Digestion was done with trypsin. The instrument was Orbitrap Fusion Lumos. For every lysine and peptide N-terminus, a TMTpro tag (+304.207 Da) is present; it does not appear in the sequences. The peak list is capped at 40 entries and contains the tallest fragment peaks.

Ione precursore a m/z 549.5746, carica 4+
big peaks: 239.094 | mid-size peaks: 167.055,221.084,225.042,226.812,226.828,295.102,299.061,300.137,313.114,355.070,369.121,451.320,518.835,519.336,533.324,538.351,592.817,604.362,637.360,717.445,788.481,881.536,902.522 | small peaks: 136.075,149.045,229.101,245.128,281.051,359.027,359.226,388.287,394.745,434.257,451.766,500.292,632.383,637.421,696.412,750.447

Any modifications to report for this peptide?
The answer is no.

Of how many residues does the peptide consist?
A total of 15 residues.

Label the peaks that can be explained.
451.320 → y1 +K
538.351 → y2 +S
637.421 → y3 +V
881.536 → y5 +PF
434.257 → b1 +E
533.324 → b2 +V
604.362 → b3 +A
717.445 → b4 +I
788.481 → b5 +A
902.522 → b6 +N
300.137 → int(PMA)

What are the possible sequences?
EVAIANPMALPFVSK
P(correct): 0.99

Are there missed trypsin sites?
None were missed.